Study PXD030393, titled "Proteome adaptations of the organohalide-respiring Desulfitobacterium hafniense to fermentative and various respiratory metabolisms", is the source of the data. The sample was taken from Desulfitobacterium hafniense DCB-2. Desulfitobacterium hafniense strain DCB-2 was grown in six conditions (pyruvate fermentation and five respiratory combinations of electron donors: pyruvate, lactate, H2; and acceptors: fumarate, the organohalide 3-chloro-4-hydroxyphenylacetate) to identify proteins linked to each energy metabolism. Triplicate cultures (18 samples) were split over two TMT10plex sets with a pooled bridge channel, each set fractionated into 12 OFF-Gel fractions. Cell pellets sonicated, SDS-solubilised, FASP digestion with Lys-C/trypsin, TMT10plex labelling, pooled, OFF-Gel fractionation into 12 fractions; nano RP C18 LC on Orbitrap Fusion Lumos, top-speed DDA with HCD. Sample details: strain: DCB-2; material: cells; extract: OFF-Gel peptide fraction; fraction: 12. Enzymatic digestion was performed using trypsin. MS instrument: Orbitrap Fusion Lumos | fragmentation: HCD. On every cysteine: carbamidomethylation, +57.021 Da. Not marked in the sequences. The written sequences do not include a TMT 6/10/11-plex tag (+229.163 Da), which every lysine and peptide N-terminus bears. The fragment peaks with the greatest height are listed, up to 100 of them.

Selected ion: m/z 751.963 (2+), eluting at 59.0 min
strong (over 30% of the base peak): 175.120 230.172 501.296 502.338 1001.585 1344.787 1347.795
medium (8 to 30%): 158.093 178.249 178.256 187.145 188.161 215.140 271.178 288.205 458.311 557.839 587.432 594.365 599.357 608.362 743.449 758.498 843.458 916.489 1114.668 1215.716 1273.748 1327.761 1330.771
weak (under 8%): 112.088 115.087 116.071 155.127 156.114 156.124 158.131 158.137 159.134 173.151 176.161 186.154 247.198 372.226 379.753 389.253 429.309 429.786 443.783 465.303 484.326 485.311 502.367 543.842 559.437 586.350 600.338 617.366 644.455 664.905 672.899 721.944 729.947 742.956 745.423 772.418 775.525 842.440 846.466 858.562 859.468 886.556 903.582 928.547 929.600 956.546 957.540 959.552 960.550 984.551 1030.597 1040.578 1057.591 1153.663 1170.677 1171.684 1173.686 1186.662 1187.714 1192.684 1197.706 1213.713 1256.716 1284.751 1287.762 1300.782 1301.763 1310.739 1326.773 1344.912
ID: KGNQDLTIR
How sure: very high
Modified residues: only the fixed ones
Chemical formula: C59[13C]8H117N17[15N]2O19
Monoisotopic mass: 1501.8982 Da
Explained intensity: 57%
Protein match: Acriflavin resistance protein (Dhaf_4520, B8FWM3)
Residues: 221-229
Organism: Desulfitobacterium hafniense
Marked peaks:
ion	m/z
y1	175.120
y2	288.205
y3	389.253
y4	502.338
y5	617.366
y6	745.423
y7	859.468
y8	916.489
b1	587.432
b2	644.455
b3	758.498
b4	886.556
b4++	443.783
b5	1001.585
b5++	501.296
b6	1114.668
b6++	557.839
b7	1215.716
b7++	608.362
b8++	664.905
y1-NH3	158.093
y2-NH3	271.178
y3-NH3	372.226
y4-H2O	484.326
y4-NH3	485.311
y5-H2O	599.357
y5-NH3	600.338
y7-NH3	842.440
b5-NH3	984.551
b7-H2O	1197.706
a1	559.437
a4	858.562
p-H2O++	742.956
p-NH3++	743.449
int(LT-CO)	187.145
int(LT)	215.140
immonium R-NH3	112.088
whole tag	230.172